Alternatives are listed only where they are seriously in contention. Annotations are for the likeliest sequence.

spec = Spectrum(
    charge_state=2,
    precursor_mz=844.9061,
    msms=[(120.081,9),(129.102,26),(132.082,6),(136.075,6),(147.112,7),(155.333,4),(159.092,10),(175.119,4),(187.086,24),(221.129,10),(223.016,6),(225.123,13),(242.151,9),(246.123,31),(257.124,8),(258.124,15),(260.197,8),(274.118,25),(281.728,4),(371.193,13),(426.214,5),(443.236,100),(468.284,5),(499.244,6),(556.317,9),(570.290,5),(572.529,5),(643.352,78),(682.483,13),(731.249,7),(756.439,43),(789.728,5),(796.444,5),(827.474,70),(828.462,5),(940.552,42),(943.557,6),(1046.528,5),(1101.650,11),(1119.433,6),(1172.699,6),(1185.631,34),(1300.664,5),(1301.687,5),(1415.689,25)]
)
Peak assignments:
175.119 y1
443.236 y4
556.317 y5
643.352 y6
756.439 y7
827.474 y8
940.552 y9
1185.631 y12
1300.664 y13
1415.689 y14
274.118 b2
426.214 y4-NH3
731.249 b7-H2O
246.123 a2
159.092 Imm-W
Proposed sequence: SWDDGGMLAISLPGNR
Confidence in the match: very strong, 99%
Not ruled out: n/a
Formula: C72H113N21O24S; Error: -0.7 ppm; Share of listed intensity explained: 66%; Backbone bonds with an ion: 10 of 15; Protein: C2H2-type domain-containing protein (NVIE_026500, A0A060HK91); Location: 90-105; Observed mass: 1687.798 Da; Order not fixed by the main ion series: S1-W2, G5-M7, P13-N15

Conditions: This one is from Nitrososphaera viennensis EN76. The digesting enzyme was trypsin. Instrument: Q Exactive Plus. Fragments with a clear isotope pattern were recalculated as singly charged ions.